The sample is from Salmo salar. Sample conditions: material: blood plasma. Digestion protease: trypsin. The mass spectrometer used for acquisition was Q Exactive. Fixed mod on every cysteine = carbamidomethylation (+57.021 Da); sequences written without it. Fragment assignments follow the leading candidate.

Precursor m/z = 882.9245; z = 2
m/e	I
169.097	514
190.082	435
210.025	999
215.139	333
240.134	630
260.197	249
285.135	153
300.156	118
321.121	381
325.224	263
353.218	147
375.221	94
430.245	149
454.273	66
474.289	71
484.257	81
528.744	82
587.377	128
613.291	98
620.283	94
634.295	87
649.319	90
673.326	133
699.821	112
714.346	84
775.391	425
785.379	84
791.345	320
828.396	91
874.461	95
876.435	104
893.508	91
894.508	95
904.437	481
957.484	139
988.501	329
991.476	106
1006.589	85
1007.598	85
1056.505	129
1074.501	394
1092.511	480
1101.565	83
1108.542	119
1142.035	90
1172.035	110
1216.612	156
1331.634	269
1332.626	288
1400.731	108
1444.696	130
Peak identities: y2 (190.08); PAA internal (240.13); b2 (285.14); y3 (321.12); PAAI internal (353.22); PAAIM internal (484.26); b5 (620.28); y7 (673.33); b14-NH3^2+ (714.35); b7 (791.35); a8 (876.44); b8 (904.44); y10-NH3 (957.48); b9 (991.48); b10-H2O (1074.50); b10 (1092.51); b13 (1331.63); b13 13C (1332.63)
Match: HFSTFGNLSTPAAIMGN
Reliability: 99%
Mods: none; Precursor mass error: +2.5 ppm; Bond coverage: 9 of 16; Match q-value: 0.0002; Neutral mass: 1763.834 Da; Specificity: one end was not made by the enzyme; Residues whose order the peaks leave open: H1-F2, S3-F5, G6-N7, P11-A13, G16-N17